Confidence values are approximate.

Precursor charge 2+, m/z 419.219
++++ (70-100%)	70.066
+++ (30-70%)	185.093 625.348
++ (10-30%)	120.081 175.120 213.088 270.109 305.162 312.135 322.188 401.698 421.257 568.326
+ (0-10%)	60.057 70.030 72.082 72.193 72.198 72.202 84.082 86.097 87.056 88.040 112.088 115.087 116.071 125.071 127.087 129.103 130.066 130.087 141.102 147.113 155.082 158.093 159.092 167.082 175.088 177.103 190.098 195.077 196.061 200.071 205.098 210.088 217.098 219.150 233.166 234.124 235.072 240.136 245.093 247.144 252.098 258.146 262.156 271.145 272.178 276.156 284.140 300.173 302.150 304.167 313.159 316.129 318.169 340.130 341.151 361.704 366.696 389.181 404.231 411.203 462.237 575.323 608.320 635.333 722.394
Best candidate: DPGFVFR (firm, 99%)
Mods: none | Chemical formula: C40H56N10O10 | Monoisotopic mass: 836.4181 Da | Precursor neutral mass: 836.423 Da | Residues whose order the peaks leave open: none
What each peak is: Imm-P 70.066; Imm-V 72.082; a(1) 88.040; Imm-R-NH3 112.088; Imm-F 120.081; int(PG-CO) 127.087; int(PG) 155.082; y(1)-NH3 158.093; y(1) 175.120; int(GF-CO) 177.103; a(2) 185.093; b(2)-H2O 195.077; int(GF) 205.098; b(2) 213.088; int(FV-CO) 219.150; int(FV) 247.144; b(3)-H2O 252.098; b(3) 270.109; y(4)-NH3^2 276.156; int(PGF) 302.150; int(GFV) 304.167; y(2)-NH3 305.162; y(2) 322.188; y(6)^2 361.704; y(3)-NH3 404.231; y(3) 421.257; y(4) 568.326; y(5)-NH3 608.320; y(5) 625.348; y(6) 722.394

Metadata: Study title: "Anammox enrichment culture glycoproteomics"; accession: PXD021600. Species in the dataset: Candidatus Kuenenia stuttgartensis and Candidatus Brocadia sapporoensis. Conditions of this sample: material: enrichment culture biomass. Peptides were produced with trypsin as the protease. Data were collected with HCD fragmentation on Q Exactive.